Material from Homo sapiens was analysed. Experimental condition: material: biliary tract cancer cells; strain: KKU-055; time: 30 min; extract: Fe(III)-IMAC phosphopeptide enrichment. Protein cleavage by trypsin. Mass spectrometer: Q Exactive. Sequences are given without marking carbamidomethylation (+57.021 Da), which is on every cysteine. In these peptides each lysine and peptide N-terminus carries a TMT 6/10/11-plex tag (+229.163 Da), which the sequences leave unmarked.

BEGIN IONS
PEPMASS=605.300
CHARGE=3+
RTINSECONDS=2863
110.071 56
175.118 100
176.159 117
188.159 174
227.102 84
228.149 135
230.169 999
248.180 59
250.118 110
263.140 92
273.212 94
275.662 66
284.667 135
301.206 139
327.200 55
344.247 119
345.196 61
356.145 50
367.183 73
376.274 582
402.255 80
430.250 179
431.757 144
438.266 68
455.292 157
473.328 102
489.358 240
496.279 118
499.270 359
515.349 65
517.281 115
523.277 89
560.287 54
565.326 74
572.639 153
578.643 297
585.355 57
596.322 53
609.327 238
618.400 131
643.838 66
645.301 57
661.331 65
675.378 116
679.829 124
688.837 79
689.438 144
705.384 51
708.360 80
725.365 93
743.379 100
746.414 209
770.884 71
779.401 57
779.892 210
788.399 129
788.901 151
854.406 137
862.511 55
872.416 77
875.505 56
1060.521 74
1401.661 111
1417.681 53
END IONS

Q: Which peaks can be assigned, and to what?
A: 376.274 y1 +K, 862.511 y5, 431.757 y5^2, 496.279 y6^2 +E, 609.327 y8^2 +PE, 301.206 b1 +A, 430.250 b2 +E, 515.349 y2-NH3, 675.378 y3-NH3, 746.414 y4-NH3, 643.838 y9-H3PO4^2, 708.360 y10-H3PO4^2, 499.270 b3-H3PO4, 596.322 b4-H3PO4, 725.365 b5-H3PO4, 854.406 b6-H3PO4, 273.212 a1, 402.255 a2, 572.639 prec-H3PO4^3, 356.145 int(PEE), 230.169 tag ion

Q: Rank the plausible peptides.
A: {"AES(ph)PEEVACRK": 0.99}

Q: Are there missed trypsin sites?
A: Missed after R10; count 1.

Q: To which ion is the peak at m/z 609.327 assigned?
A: m/z 609.327 is y8^2: the last 8 residues (PEEVACRK), charge 2+.

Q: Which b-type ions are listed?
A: b1 and b2.